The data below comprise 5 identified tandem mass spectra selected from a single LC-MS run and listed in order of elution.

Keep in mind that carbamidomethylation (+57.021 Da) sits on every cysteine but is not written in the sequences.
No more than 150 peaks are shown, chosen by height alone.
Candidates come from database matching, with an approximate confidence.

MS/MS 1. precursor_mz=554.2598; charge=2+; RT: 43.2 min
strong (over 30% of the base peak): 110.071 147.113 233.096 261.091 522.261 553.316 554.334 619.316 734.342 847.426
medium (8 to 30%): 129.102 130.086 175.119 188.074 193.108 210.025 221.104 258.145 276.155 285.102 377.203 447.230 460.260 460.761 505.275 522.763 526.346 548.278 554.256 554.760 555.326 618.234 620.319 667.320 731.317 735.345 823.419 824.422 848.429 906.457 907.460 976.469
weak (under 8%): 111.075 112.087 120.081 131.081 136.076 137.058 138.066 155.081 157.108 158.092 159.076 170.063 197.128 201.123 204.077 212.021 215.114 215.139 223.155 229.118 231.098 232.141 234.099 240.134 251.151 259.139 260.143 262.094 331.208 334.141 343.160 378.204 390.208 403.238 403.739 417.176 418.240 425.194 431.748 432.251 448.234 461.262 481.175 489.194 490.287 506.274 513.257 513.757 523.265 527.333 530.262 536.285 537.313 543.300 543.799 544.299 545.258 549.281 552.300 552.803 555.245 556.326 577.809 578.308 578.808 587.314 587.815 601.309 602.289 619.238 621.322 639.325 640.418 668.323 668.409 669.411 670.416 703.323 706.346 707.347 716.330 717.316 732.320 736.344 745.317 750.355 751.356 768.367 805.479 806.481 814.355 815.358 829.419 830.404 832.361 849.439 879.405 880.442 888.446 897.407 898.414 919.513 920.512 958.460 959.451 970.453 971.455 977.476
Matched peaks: 110.071 [Imm-H], 522.261 [parent-CH4SO^2], 147.113 [y1], 129.102 [y1-H2O], 823.419 [y7], 906.457 [y8-CH4SO], 522.763 [parent-CH4SO^2 isotope], 130.086 [y1-NH3], 221.104 [b2-CH4SO], 377.203 [y3], 618.234 [b5], 258.145 [y2-H2O], 285.102 [b2], 907.460 [y8-CH4SO isotope], 824.422 [y7 isotope], 667.320 [b6-CH4SO], 731.317 [b6], 276.155 [y2], 970.453 [y8], 490.287 [y4], 814.355 [b7-H2O], 489.194 [b4], 897.407 [b8-CH4SO], 111.075 [Imm-H isotope], 481.175 [int(M[Oxidation]GFE)], 120.081 [Imm-F], 768.367 [b7-CH4SO], 523.265 [parent-CH4SO^2 2nd isotope], 619.238 [b5 isotope], 334.141 [int(GFE)], 815.358 [b7-H2O isotope], 971.455 [y8 isotope], 703.323 [a6], 545.258 [parent-H2O^2], 668.323 [b6-CH4SO isotope], 378.204 [y3 isotope], 832.361 [b7], 732.320 [b6 isotope], 898.414 [b8-CH4SO isotope], 425.194 [b4-CH4SO]
Rank 1: HM[Oxidation]GFEITEK
Reliability: probable, 95%
PTMs: oxidation on M2; Explained intensity: 35%
Probable co-eluting peptide: MEIDNSSVGR (2+), giving 175.119 [y1], 232.141 [y2], 261.091 [b2], 331.208 [y3], 418.240 [y4], 505.275 [y5], 619.316 [y6], 734.342 [y7], 847.426 [y8], 976.469 [y9]

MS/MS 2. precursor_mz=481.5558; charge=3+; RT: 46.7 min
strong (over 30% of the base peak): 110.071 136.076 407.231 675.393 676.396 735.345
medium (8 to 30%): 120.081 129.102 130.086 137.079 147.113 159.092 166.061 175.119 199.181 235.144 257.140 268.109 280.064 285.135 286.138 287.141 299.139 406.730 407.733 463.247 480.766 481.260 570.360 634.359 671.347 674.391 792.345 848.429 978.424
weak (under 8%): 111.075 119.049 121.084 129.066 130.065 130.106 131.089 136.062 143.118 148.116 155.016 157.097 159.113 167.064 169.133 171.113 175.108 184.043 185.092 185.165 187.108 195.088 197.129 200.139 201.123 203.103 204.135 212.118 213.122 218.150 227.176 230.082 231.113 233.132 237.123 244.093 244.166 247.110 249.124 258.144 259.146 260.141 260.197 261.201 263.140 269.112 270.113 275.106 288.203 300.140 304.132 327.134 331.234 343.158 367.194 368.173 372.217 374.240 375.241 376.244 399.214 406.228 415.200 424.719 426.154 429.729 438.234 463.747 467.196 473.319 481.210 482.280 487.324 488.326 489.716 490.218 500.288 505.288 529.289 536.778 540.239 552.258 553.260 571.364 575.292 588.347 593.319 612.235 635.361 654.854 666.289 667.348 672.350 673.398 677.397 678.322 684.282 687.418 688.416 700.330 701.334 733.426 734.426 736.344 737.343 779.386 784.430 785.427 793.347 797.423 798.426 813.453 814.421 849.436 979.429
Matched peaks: 136.076 [Imm-Y], 110.071 [Imm-H], 147.113 [y1], 129.102 [y1-H2O], 130.086 [y1-NH3], 235.144 [a2], 792.345 [y7], 159.092 [Imm-W], 137.079 [Imm-Y isotope], 978.424 [y8], 204.135 [y2], 793.347 [y7 isotope], 148.116 [y1 isotope], 111.075 [Imm-H isotope], 130.106 [y1-H2O isotope], 979.429 [y8 isotope], 187.108 [y2-NH3], 426.154 [int(GCHA)], 367.194 [y3], 438.234 [y4], 131.089 [y1-NH3 isotope], 263.140 [b2], 575.292 [y5], 540.239 [y9^2], 489.716 [y8^2], 490.218 [y8^2 isotope]
Rank 1: VYTTWGCHAYGK
Reliability: secure, 99%
PTMs: only the fixed ones; Explained intensity: 29%

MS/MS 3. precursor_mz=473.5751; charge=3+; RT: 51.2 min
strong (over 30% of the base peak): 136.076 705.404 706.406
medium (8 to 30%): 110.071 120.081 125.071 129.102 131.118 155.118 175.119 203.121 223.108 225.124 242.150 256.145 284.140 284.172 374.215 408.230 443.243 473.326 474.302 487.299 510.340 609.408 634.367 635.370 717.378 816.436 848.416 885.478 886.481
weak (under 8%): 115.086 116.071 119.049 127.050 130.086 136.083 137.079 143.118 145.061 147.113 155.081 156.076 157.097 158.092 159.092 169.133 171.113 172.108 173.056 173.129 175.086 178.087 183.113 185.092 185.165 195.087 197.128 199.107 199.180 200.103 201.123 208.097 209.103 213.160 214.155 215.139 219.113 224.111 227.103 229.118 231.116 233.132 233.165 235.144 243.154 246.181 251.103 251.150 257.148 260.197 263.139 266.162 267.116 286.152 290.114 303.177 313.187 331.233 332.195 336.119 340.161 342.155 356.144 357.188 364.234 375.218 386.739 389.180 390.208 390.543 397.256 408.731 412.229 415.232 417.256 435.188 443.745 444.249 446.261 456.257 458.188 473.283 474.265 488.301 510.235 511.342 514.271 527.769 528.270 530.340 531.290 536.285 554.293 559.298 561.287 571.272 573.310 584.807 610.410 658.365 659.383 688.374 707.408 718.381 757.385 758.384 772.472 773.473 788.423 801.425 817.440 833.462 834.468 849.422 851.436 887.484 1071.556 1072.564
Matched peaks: 136.076 [Imm-Y], 885.478 [y7], 443.243 [y7^2], 223.108 [a2], 886.481 [y7 isotope], 129.102 [y1-H2O], 147.113 [y1], 159.092 [Imm-W], 251.103 [b2], 659.383 [y5], 137.079 [Imm-Y isotope], 443.745 [y7^2 isotope], 130.086 [y1-NH3], 536.285 [y8^2], 887.484 [y7 2nd isotope], 788.423 [y6], 527.769 [y8-NH3^2], 390.208 [y9^3], 444.249 [y7^2 2nd isotope], 417.256 [y3], 530.340 [y4], 528.270 [y8-NH3^2 isotope], 356.144 [int(PEE)], 1071.556 [y8], 224.111 [a2 isotope], 390.543 [y9^3 isotope], 584.807 [y9^2], 510.235 [int(PWPE)], 1072.564 [y8 isotope]
Rank 1: YSPWPEEINRK
Reliability: secure, 99%
PTMs: none; Explained intensity: 22%

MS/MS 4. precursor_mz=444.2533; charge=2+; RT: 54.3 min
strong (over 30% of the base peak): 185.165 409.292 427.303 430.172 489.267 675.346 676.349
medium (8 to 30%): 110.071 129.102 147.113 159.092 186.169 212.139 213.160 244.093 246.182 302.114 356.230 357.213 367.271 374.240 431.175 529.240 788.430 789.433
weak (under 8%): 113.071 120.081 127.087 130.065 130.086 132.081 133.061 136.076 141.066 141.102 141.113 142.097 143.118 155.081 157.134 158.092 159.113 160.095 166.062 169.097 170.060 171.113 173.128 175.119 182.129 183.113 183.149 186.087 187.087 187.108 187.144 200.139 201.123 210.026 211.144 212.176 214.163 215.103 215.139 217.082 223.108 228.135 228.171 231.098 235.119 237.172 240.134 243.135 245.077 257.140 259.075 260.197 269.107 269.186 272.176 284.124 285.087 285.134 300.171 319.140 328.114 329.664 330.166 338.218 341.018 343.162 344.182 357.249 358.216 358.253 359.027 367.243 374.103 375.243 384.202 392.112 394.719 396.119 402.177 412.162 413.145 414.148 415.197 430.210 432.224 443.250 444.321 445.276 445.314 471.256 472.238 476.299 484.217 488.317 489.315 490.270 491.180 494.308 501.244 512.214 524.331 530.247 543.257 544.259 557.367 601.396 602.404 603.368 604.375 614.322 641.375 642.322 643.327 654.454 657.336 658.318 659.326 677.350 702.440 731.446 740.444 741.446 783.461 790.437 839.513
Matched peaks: 675.346 [y5], 185.165 [a2], 430.172 [int(WDQ)], 489.267 [y4], 676.349 [y5 isotope], 788.430 [y6], 159.092 [Imm-W], 213.160 [b2], 374.240 [y3], 147.113 [y1], 357.213 [y3-NH3], 244.093 [int(DQ)], 356.230 [y3-H2O], 789.433 [y6 isotope], 129.102 [y1-H2O], 186.169 [a2 isotope], 246.182 [y2], 302.114 [int(WD)], 529.240 [int(WDQV)], 431.175 [int(WDQ) isotope], 329.664 [y5-NH3^2], 490.270 [y4 isotope], 130.086 [y1-NH3], 658.318 [y5-NH3], 300.171 [int(LW)], 677.350 [y5 2nd isotope], 543.257 [int(LWDQ)], 200.139 [int(QV-CO)], 228.135 [int(QV)], 330.166 [y5-NH3^2 isotope], 343.162 [int(DQV)], 415.197 [int(LWD)], 272.176 [int(LW-CO)], 472.238 [y4-NH3], 375.243 [y3 isotope], 657.336 [y5-H2O], 358.216 [y3-NH3 isotope], 530.247 [int(WDQV) isotope], 659.326 [y5-NH3 isotope], 394.719 [y6^2], 642.322 [b5], 160.095 [Imm-W isotope], 790.437 [y6 2nd isotope], 471.256 [y4-H2O], 214.163 [b2 isotope], 228.171 [y2-H2O], 643.327 [b5 isotope], 544.259 [int(LWDQ) isotope]
Rank 1: VLWDQVK
Reliability: secure, 99%
PTMs: none; Explained intensity: 61%
Probable co-eluting peptide: VDEM[Oxidation]VVFHPLK (3+), giving 215.103 [b2], 260.197 [y2], 357.249 [y3], 491.180 [b4], 494.308 [y4], 641.375 [y5], 740.444 [y6], 839.513 [y7]

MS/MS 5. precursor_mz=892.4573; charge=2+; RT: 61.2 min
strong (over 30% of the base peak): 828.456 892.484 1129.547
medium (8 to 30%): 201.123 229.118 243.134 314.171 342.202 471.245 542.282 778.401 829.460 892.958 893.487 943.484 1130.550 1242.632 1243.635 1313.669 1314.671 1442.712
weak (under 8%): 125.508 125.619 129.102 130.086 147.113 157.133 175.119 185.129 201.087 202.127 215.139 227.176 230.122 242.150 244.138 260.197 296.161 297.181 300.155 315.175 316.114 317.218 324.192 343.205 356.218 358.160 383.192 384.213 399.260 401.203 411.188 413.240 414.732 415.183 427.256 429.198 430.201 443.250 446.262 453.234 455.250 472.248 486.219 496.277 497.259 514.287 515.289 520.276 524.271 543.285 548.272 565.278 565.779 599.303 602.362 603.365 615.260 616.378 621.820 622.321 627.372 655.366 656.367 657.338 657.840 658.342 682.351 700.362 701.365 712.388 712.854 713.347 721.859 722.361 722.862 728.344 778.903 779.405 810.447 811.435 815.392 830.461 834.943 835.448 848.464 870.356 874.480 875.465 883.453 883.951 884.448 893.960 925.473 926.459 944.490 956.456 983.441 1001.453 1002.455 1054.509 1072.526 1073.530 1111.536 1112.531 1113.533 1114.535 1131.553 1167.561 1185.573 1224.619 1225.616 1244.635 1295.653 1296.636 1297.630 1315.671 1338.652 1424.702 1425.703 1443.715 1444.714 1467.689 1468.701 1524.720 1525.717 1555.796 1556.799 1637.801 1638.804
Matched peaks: 828.456 [y7], 1129.547 [y10], 229.118 [b2], 542.282 [b5], 1130.550 [y10 isotope], 1242.632 [y11], 201.123 [a2], 829.460 [y7 isotope], 471.245 [b4], 1313.669 [y12], 342.202 [b3], 314.171 [int(LEA)], 243.134 [int(LE)], 1243.635 [y11 isotope], 1314.671 [y12 isotope], 943.484 [y8], 1442.712 [y13], 778.401 [y14^2], 1443.715 [y13 isotope], 657.338 [y12^2], 147.113 [y1], 1072.526 [y9], 778.903 [y14^2 isotope], 543.285 [b5 isotope], 514.287 [a5], 721.859 [y13^2], 1131.553 [y10 2nd isotope], 602.362 [y5], 472.248 [b4 isotope], 657.840 [y12^2 isotope], 944.490 [y8 isotope], 621.820 [y11^2], 722.361 [y13^2 isotope], 317.218 [y3], 524.271 [b5-H2O], 1111.536 [y10-H2O], 655.366 [b6], 130.086 [y1-NH3], 1112.531 [y10-H2O isotope], 565.278 [y10^2], 830.461 [y7 2nd isotope], 1555.796 [y14], 129.102 [y1-H2O], 1244.635 [y11 2nd isotope], 1073.530 [y9 isotope], 343.205 [b3 isotope], 811.435 [y7-NH3], 1315.671 [y12 2nd isotope], 622.321 [y11^2 isotope], 443.250 [a4], 810.447 [y7-H2O], 230.122 [b2 isotope], 427.256 [int(ILEA)], 215.139 [int(LE-CO)], 883.951 [parent-NH3^2], 1637.801 [b15], 1444.714 [y13 2nd isotope], 1424.702 [y13-H2O], 779.405 [y14^2 2nd isotope], 712.854 [y13-H2O^2], 1556.799 [y14 isotope], 315.175 [int(LEA) isotope], 300.155 [int(IGE)], 201.087 [int(EA)], 883.453 [parent-H2O^2], 1296.636 [y12-NH3], 1524.720 [b14], 1425.703 [y13-H2O isotope], 565.779 [y10^2 isotope], 415.183 [int(IGED)], 1638.804 [b15 isotope], 834.943 [y15^2], 202.127 [a2 isotope], 627.372 [a6], 157.133 [int(AI-CO)], 260.197 [y2], 446.262 [y4], 682.351 [int(PEREGL)], 1054.509 [y9-H2O], 324.192 [b3-H2O], 884.448 [parent-NH3^2 isotope], 835.448 [y15^2 isotope], 712.388 [b7], 1224.619 [y11-H2O], 227.176 [int(IL)], 926.459 [y8-NH3], 244.138 [int(LE) isotope], 603.365 [y5 isotope], 1467.689 [b13], 1113.533 [y10-H2O 2nd isotope], 453.234 [b4-H2O], 356.218 [int(ILE)], 185.129 [int(AI)], 1525.717 [b14 isotope], 1295.653 [y12-H2O], 1225.616 [y11-H2O isotope], 658.342 [y12^2 2nd isotope], 515.289 [a5 isotope], 1468.701 [b13 isotope], 956.456 [b9], 713.347 [y13-NH3^2], 1338.652 [b12], 242.150 [int(AIG)], 722.862 [y13^2 2nd isotope], 296.161 [int(LEA-H2O)], 925.473 [y8-H2O], 1297.630 [y12-NH3 isotope], 656.367 [b6 isotope]
Rank 1: DILEAIGEDPEREGLK
Reliability: secure, 99%
PTMs: none; Explained intensity: 72%

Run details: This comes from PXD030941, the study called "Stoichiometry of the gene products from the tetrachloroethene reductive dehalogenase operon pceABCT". Organism(s): Dehalobacter restrictus. Proteins were proteolysed with trypsin. Fragment spectra were generated by HCD and measured on Orbitrap Exploris 480.